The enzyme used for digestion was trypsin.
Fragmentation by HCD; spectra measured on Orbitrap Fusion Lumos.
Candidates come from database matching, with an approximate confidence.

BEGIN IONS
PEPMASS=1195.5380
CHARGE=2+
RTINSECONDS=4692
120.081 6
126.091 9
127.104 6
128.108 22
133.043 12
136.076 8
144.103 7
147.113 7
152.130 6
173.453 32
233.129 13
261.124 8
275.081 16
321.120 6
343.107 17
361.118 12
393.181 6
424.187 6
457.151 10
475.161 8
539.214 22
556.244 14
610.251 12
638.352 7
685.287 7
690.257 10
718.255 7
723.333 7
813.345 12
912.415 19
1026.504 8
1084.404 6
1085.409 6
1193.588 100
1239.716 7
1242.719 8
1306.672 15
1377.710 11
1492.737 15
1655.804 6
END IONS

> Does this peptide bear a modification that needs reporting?
Yes, the peptide carries carbamidomethylation on C3.

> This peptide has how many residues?
Residues: 20.

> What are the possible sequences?
EAC(+57.02)NPYYDALPAIVQEYMDK (confident, 99%)

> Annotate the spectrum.
- C(cam) immonium, 133.043
- Y immonium, 136.076
- y1, 147.113
- PY-CO internal, 233.129
- PY internal, 261.124
- C(+57.02)N internal, 275.081
- b3-H2O, 343.107
- b3, 361.118
- y3, 393.181
- PYY internal, 424.187
- b4-H2O, 457.151
- b4, 475.161
- y4-NH3, 539.214
- y4, 556.244
- PYYDA internal, 610.251
- PAIVQE internal, 638.352
- y5, 685.287
- b6-NH3, 718.255
- PYYDAL internal, 723.333
- y6, 813.345
- y7, 912.415
- b9, 1084.404
- b9 isotope, 1085.409
- y10, 1193.588
- y11, 1306.672
- y12, 1377.710
- y13, 1492.737
- y14, 1655.804

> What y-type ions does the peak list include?
y1, y3, y4, y5, y6, y7, y10, y11, y12, y13 and y14.

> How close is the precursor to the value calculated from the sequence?
Using the theoretical m/z of 1195.5376, one obtains an error of +0.3 ppm.

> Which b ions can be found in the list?
b3, b4 and b9.